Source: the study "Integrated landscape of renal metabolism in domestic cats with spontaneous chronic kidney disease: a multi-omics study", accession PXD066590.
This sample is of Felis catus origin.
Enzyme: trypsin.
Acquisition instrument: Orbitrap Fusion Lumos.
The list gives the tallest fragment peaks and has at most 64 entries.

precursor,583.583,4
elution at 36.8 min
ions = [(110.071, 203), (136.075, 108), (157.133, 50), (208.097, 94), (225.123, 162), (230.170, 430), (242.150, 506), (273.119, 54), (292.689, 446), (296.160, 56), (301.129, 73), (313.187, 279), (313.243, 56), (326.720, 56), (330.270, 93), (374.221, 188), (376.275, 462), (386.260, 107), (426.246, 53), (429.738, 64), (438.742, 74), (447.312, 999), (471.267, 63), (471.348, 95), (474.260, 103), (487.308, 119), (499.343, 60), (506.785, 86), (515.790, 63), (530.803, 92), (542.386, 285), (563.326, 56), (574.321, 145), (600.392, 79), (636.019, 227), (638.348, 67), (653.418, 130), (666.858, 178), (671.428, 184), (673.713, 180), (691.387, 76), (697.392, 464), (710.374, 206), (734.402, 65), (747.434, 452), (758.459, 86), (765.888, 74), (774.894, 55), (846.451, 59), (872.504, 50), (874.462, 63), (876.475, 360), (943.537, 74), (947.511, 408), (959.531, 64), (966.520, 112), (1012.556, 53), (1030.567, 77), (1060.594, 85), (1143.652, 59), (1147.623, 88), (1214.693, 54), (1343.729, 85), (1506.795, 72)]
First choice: LQALK[TMT6plex]ESGGASLAEYHAK[TMT6plex]
Confidence in the match: 0.99
Elemental formula: C98[13C]8H173N25[15N]2O31
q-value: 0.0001
Protein's organism: Felis catus
Annotated peaks: {"447.312": "y2", "242.150": "b2", "697.392": "y16^3", "376.275": "y1", "747.434": "y4", "292.689": "y3^2", "230.170": "whole tag", "947.511": "y6", "876.475": "y5", "542.386": "ALK[TMT6plex] internal", "313.187": "b3", "636.019": "y14^3", "710.374": "y12^2", "110.071": "immonium H", "374.221": "y4^2", "671.428": "ALK[TMT6plex]E internal", "673.713": "y15^3", "666.858": "y11^2", "225.123": "b2-NH3", "574.321": "y8^2", "487.308": "K[TMT6plex]E internal", "136.075": "immonium Y", "474.260": "y6^2", "471.348": "LK[TMT6plex] internal", "530.803": "y7^2", "1147.623": "y8", "1060.594": "y7", "600.392": "LK[TMT6plex]E internal", "765.888": "y13-H2O^2", "438.742": "y5^2", "301.129": "YH internal", "638.348": "y10^2", "429.738": "y5-H2O^2", "296.160": "b3-NH3", "774.894": "y13^2", "273.119": "SGGA internal"}